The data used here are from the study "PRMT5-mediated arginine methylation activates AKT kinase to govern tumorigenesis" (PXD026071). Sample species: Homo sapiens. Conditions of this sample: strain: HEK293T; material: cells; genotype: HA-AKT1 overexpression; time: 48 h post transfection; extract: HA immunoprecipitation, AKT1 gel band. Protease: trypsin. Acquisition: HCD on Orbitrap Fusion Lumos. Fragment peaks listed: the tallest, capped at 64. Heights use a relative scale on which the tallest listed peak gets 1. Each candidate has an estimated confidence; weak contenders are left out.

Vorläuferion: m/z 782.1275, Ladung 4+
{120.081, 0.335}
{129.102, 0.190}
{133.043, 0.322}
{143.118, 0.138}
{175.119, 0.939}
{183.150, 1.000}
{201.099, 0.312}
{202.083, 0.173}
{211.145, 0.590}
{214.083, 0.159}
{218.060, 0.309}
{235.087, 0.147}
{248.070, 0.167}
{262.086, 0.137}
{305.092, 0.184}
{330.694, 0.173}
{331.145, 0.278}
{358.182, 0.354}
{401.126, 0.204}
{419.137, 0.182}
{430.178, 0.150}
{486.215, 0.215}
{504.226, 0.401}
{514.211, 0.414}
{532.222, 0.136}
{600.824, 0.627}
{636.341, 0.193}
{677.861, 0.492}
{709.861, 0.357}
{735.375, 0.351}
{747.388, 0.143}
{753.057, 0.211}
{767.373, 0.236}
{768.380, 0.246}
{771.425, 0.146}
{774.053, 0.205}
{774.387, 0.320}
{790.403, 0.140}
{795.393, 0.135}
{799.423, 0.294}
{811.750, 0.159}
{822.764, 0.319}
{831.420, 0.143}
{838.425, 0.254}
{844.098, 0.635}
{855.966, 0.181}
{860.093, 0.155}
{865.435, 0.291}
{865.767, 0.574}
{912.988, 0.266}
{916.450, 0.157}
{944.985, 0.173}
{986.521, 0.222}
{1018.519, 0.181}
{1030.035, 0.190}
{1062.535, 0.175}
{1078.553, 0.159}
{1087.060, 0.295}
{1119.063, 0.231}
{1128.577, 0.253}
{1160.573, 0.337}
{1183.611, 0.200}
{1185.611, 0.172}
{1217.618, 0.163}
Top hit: GGSC[Carbamidomethyl]GLPLM[Oxidation]NSFNLKDM[Oxidation]APGLGSETRLDR
Est. probability: 0.99
Formula: C129H213N39O45S3
Calculated mass: 3124.4740 Da
Intensity explained: 54%
Cleavages seen: 14 of 28
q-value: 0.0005
Protein match: GATOR2 complex protein WDR24 (WDR24, Q96S15)
Residues: 474-502
Species: Homo sapiens
Measured neutral mass: 3124.481 Da
Fragment assignments:
| m/z | ion |
|---|---|
| 175.119 | y1+ |
| 330.694 | y5++ |
| 600.824 | y11++ |
| 636.341 | y12++ |
| 709.861 | y13++ |
| 767.373 | y14++ |
| 831.420 | y15++ |
| 944.985 | y17++ |
| 1018.519 | y18++ |
| 1119.063 | y20++ |
| 795.393 | y21+++ |
| 865.435 | y23+++ |
| 202.083 | b3+ |
| 419.137 | b5+ |
| 532.222 | b6+ |
| 916.450 | y8-NH3+ |
| 1183.611 | y11-NH3+ |
| 677.861 | y13-CH4SO++ |
| 735.375 | y14-CH4SO++ |
| 799.423 | y15-CH4SO++ |
| 912.988 | y17-CH4SO++ |
| 986.521 | y18-CH4SO++ |
| 1087.060 | y20-CH4SO++ |
| 401.126 | b5-H2O+ |
| 514.211 | b6-H2O+ |
| 504.226 | a6+ |
| 305.092 | internal-GSC[Carbamidomethyl] |
| 331.145 | internal-C[Carbamidomethyl]GL |
| 358.182 | internal-PLM[Oxidation] |
| 120.081 | imm F |
| 133.043 | imm C(cam) |
| 865.767 | y23+++ isotope |